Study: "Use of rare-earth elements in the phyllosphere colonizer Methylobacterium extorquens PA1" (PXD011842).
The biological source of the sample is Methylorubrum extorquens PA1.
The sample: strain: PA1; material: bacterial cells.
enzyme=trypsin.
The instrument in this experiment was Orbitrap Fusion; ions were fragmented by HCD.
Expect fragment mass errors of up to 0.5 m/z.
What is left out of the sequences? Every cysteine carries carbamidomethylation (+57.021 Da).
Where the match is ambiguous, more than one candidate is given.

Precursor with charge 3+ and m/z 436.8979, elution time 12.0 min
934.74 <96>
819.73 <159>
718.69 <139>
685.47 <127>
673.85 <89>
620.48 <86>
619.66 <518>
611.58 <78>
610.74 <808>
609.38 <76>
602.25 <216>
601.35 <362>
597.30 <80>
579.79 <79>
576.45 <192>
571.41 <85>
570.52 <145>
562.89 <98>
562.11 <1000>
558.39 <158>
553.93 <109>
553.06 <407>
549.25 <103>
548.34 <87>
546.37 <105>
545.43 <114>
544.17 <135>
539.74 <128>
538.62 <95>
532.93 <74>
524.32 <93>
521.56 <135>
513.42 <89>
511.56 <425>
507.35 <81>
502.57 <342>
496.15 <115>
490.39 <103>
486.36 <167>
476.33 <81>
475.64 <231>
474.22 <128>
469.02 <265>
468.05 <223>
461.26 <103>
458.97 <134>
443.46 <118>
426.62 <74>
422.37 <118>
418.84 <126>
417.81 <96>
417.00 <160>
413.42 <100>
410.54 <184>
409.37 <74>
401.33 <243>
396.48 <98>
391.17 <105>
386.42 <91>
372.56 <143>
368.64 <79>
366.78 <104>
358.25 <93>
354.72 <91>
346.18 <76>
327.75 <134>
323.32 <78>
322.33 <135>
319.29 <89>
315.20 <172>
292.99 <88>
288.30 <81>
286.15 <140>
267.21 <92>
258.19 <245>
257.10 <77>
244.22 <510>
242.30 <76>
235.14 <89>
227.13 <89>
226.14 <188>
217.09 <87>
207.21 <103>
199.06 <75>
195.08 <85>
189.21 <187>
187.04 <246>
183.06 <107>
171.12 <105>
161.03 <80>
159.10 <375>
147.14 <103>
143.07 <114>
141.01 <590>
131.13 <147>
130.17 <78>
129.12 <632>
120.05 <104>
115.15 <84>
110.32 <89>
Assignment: ADTSDTFKKAPK (confidence 0.99)
PTMs: none
Share of listed intensity explained: 28%
Cleavages seen: 9 of 11
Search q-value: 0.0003
Neutral mass: 1307.672 Da
Order not shown by the fragments: T6-K8
Fragment matches: {"562.11": "y10^2", "129.12": "y1-H2O", "619.66": "y11^2", "244.22": "y2", "511.56": "y9^2", "159.10": "a2", "187.04": "b2", "468.05": "y8^2", "410.54": "y7^2", "315.20": "y3", "443.46": "y4", "120.05": "imm F", "147.14": "y1"}